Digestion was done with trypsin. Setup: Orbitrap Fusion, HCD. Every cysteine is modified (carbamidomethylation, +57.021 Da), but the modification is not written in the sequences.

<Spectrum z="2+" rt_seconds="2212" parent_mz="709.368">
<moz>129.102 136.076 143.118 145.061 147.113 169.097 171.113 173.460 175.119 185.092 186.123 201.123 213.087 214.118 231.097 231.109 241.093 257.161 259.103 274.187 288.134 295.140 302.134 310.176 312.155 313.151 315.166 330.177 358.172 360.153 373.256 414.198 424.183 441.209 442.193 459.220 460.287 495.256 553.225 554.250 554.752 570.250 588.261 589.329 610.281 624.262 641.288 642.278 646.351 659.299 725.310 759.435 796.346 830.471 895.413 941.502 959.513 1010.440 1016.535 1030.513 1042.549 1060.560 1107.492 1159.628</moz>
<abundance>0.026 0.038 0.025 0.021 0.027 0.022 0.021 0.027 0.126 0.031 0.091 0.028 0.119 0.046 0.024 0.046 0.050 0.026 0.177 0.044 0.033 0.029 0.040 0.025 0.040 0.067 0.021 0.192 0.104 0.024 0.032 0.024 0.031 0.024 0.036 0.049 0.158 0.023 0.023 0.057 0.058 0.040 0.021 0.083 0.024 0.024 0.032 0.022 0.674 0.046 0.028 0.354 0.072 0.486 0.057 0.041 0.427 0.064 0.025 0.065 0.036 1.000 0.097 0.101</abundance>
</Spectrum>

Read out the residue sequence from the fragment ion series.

In neutral form, the 2+ precursor at m/z 709.368 has a mass of 1416.721 Da.

y series, C-terminal residue first, counted from water plus a proton (19.018):
y1 175.119: +156.101 = R
y2 274.187: +99.068 = V
y3 373.256: +99.069 = V
y4 460.287: +87.031 = S
y5 589.329: +129.042 = E
y6 646.351: +57.022 = G
y7 759.435: +113.084 = L/I
y8 830.471: +71.036 = A
y9 959.513: +129.042 = E
y10 1060.560: +101.047 = T
y11 1159.628: +99.068 = V
End of the y ladder to MH+: 258.10 = a gap consistent with E + E

Series: b; read from: N-terminus; start: a proton (1.007):
b2 145.061: +144.054 = maybe G + S; order not shown
b3 259.103: +114.042 = N
b4 358.172: +99.069 = V
b5 459.220: +101.048 = T
b6 588.261: +129.041 = E
b7 659.299: +71.038 = A

The steps fix {144.054}NVTEALGESVVR, where a mass stands for residues that they leave open. Read L as L or I.

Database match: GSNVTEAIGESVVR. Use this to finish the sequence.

The gap of 144.054 is GS, calculated 144.053.
The peptide's calculated mass is 1416.721 Da.

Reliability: 99%
Peak identities: y1 (175.119) | y2 (274.187) | y3 (373.256) | y4 (460.287) | y5 (589.329) | y6 (646.351) | y7 (759.435) | y8 (830.471) | y9 (959.513) | y10 (1060.560) | y11 (1159.628) | b2 (145.061) | b3 (259.103) | b4 (358.172) | b5 (459.220) | b6 (588.261) | b7 (659.299) | y2-NH3 (257.161) | y9-H2O (941.502) | y10-H2O (1042.549) | b3-H2O (241.093) | b5-H2O (441.209) | b5-NH3 (442.193) | b6-H2O (570.250) | b7-H2O (641.288) | b7-NH3 (642.278) | a3 (231.109) | a4 (330.177) | internal-IG-CO (143.118) | internal-IG (171.113) | internal-NV-CO (186.123) | internal-VT (201.123) | internal-TE-H2O (213.087) | internal-NV (214.118) | internal-TE (231.097) | internal-TEA (302.134) | internal-NVT (315.166)